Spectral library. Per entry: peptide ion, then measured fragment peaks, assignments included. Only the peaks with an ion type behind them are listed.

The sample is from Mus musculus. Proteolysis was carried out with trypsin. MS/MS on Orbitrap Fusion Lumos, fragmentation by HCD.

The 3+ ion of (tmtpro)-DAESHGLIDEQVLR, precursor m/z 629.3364
```
[110.07,100] <Imm-H>
[175.12,29] <y1>
[195.09,11] <int(HG)>
[197.10,10] <int(SH-CO)>
[225.10,8] <int(SH)>
[271.18,8] <y2-NH3>
[282.12,6] <int(SHG)>
[288.20,6] <y2>
[305.22,12] <tag ion>
[387.27,5] <y3>
[413.71,15] <b5-H2O++>
[420.24,32] <b1>
[422.71,40] <b5++>
[442.22,10] <b6-H2O++>
[451.22,88] <b6++>
[491.28,13] <b2>
[507.76,19] <b7++>
[515.33,10] <y4>
[590.33,9] <y10++>
[590.83,11] <y10++ iso1>
[592.33,10] <a3>
[620.32,48] <b3>
[626.36,5] <y5-H2O>
[644.37,43] <y5>
[679.36,10] <a4>
[686.34,5] <b10++>
[686.84,7] <b10++ iso1>
[689.34,26] <b4-H2O>
[707.35,78] <b4>
[750.37,5] <b11++>
[759.40,47] <y6>
[872.49,46] <y7>
[985.57,22] <y8>
[986.57,23] <y8 iso1>
[1042.59,81] <y9>
[1179.65,8] <y10>
[1266.68,6] <y11>
[1267.68,6] <y11 iso1>
```
ID confidence: 0.99

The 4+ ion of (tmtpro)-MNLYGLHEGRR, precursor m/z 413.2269
```
[104.05,5] <Imm-M>
[110.07,71] <Imm-H>
[112.09,7] <Imm-R-NH3>
[136.08,88] <Imm-Y>
[157.11,5] <y1-H2O>
[175.12,42] <y1>
[221.09,5] <int(YG)>
[267.11,9] <int(HE)>
[305.21,38] <tag ion>
[308.17,9] <int(GLH)>
[319.16,27] <y5-NH3++>
[327.68,28] <y5++>
[371.22,12] <y3-NH3>
[384.22,10] <y6++>
[388.24,10] <y3>
[403.72,5] <y7-H2O++>
[404.22,14] <y7-NH3++>
[408.26,18] <a1>
[436.26,78] <b1>
[437.22,4] <int(GLHE)>
[485.75,9] <y8-NH3++>
[494.26,47] <y8++>
[500.26,21] <y4-NH3>
[517.28,9] <y4>
[522.30,15] <a2>
[550.30,100] <b2>
[635.39,10] <a3>
[637.32,13] <y5-NH3>
[663.38,19] <b3>
```
ID confidence: 0.99